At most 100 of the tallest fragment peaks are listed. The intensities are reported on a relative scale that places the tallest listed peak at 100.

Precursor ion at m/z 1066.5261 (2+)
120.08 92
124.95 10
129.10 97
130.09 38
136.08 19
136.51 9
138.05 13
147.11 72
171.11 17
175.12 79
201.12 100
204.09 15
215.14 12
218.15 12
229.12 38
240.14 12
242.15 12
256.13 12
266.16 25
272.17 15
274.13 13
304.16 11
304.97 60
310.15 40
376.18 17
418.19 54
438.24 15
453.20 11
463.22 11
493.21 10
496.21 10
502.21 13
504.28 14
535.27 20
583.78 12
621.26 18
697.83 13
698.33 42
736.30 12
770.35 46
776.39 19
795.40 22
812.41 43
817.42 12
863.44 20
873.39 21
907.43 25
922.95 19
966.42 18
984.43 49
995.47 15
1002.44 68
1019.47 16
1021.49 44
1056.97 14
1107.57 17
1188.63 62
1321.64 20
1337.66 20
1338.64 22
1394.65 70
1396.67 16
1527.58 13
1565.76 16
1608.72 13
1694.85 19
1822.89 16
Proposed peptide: ATHKEEVTELMSQIETSAK
Match probability: 99%
PTMs: none; Monoisotopic mass: 2131.0467 Da; Intensity explained: 30%; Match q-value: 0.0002; Precursor neutral mass: 2131.038 Da; Stretches of unproven order: A1-H3, E6-V7, T8-E9, L10-M11, S12-I14, E15-S17
Annotation: 129.10 is y1-18, 130.09 is y1-17, 147.11 is y1, 201.12 is y2-17, 218.15 is y2, 310.15 is b3, 438.24 is b4, 535.27 is y5, 795.40 is b7, 863.44 is y8, 1107.57 is y10, 1337.66 is y12, 1338.64 is b12-18, 1565.76 is y14, 1694.85 is y15, 1822.89 is y16

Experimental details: The specimen is from Mus musculus. Experimental condition: material: male germ cells; time: round spermatids; fraction: fraction 1. Digestion: trypsin. These are HCD spectra acquired on Q Exactive HF.